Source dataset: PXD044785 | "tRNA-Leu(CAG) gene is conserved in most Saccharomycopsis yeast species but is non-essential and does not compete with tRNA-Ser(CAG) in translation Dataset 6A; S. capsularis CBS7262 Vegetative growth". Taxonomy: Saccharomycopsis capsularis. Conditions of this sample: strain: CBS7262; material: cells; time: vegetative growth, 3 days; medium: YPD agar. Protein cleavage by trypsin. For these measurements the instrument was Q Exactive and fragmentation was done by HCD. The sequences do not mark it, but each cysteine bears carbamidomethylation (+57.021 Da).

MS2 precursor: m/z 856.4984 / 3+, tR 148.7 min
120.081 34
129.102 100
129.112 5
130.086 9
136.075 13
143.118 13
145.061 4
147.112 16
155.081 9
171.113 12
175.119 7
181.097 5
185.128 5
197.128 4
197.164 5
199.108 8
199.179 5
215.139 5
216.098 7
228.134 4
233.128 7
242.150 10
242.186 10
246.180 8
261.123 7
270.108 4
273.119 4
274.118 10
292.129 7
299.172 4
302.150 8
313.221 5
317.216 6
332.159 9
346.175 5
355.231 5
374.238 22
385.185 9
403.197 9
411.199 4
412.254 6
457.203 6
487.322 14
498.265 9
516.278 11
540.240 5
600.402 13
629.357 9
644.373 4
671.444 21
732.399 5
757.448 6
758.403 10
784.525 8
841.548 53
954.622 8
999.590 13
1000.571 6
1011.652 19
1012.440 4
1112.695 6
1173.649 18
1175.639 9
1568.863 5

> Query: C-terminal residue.
That is lysine (K).

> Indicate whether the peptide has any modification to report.
No, nothing to report.

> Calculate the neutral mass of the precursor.
Neutral mass: 2566.473 Da; formula: (m/z − 1.00728) × 3.

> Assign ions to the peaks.
F immonium 120.081
y1-H2O 129.102
y1-NH3 130.086
y1 147.112
int GIG 228.134
int GLA 242.150
b2 242.186
y2 246.180
int GNT 273.119
int PGF 302.150
y3 317.216
int IGLA 355.231
y4 374.238
int PGFT 403.197
int PTSGN 457.203
y5 487.322
int PGFTL 516.278
y6 600.402
b6 644.373
y7 671.444
y8 784.525
y9 841.548
y10 954.622
b9 999.590
y11 1011.652
y12 1112.695

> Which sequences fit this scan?
IKPGFTLIEPTSGNTGIGLALLGAVK (99%)

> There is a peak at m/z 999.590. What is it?
The annotation at m/z 999.590 is b9, which stands for the first 9 residues (IKPGFTLIE), charge 1+.

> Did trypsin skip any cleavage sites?
None were missed.

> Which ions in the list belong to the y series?
y1, y2, y3, y4, y5, y6, y7, y8, y9, y10, y11 and y12.

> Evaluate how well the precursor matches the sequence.
A theoretical m/z of 856.4984 puts the error at 0.0 ppm.